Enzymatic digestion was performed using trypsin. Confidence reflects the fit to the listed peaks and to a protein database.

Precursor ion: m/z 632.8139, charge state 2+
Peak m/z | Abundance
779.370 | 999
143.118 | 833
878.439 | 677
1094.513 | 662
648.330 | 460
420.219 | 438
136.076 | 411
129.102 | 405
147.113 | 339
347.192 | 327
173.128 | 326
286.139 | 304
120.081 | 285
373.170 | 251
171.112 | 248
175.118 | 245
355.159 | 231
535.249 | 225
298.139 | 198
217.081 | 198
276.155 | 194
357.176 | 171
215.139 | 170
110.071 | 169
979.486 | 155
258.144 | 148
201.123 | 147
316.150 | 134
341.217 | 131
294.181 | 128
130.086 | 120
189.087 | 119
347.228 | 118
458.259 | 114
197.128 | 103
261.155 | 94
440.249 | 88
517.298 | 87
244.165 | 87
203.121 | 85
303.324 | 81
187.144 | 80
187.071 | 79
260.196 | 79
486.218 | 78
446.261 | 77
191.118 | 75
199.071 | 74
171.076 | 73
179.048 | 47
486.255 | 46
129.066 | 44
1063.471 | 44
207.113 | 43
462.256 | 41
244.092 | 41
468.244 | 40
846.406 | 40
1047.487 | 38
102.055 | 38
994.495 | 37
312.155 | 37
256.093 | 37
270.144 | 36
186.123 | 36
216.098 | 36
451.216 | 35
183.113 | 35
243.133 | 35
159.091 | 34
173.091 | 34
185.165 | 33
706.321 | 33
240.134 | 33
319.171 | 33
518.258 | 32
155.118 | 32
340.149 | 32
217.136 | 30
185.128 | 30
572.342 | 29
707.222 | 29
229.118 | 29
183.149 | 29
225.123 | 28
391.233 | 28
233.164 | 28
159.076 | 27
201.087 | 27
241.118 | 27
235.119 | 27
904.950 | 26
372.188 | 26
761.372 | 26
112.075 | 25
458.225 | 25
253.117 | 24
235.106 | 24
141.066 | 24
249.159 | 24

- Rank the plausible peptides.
  GIN(+0.98)TVMLDTGSR - almost certain

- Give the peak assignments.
  141.07: internal TG-H2O
143.12: a2
159.08: internal TG
171.11: b2
173.13: internal TV-CO
175.12: y1
183.11: internal TV-H2O
189.09: internal N(+0.98)T-CO
199.07: internal N(+0.98)T-H2O
201.12: internal TV
217.08: internal N(+0.98)T
229.12: internal IN(+0.98)
258.14: a3
286.14: b3
298.14: internal N(+0.98)TV-H2O
316.15: internal N(+0.98)TV
319.17: y3
420.22: y4
458.26: a5
468.24: b5-H2O
486.26: b5
535.25: y5
648.33: y6
779.37: y7
878.44: y8
979.49: y9
1094.51: y10

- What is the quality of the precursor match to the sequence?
  With a calculated m/z of 632.8137, the error comes to +0.3 ppm.

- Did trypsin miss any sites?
  No missed sites.